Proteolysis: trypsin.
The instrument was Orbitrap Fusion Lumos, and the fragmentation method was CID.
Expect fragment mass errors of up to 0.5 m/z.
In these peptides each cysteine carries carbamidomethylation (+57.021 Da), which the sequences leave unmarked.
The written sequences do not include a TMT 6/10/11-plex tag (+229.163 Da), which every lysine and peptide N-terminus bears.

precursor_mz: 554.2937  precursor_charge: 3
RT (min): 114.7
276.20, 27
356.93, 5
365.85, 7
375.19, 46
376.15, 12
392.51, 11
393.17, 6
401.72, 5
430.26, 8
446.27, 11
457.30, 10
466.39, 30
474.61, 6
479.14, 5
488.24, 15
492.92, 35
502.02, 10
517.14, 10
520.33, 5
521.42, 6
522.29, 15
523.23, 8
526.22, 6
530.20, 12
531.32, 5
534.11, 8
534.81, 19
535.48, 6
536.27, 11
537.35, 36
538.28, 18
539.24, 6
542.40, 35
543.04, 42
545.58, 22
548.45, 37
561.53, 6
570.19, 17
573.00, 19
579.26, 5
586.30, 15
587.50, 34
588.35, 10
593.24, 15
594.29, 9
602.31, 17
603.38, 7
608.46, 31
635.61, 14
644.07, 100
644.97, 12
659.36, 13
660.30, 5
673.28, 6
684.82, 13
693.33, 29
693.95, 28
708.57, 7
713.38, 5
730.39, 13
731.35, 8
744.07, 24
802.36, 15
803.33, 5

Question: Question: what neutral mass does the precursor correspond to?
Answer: In daltons, 1659.859, from (m/z − 1.00728) × 3.

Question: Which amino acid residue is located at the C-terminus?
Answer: R, arginine.

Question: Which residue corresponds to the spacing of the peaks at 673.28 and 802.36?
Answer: The spacing comes out at 129.08. That corresponds to glutamate (E), residue mass 129.04.

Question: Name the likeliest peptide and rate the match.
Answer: NIESEEQNLVTR (confidence 99%)

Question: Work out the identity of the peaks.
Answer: 644.07 (b9 2+), 375.19 (y3), 548.45 (p-H2O 3+), 587.50 (b8 2+), 466.39 (b6 2+), 693.33 (b10 2+), 276.20 (y2), 744.07 (b11 2+), 602.31 (y5), 586.30 (b3), 488.24 (y4), 802.36 (b5), 659.36 (y11 2+), 730.39 (y6), 530.20 (b7 2+), 376.15 (y3 iso1), 457.30 (b2 or b6-H2O 2+), 430.26 (y7 2+), 365.85 (y6 2+), 603.38 (y5 iso1), 673.28 (b4), 803.33 (b5 iso1), 713.38 (y6-NH3)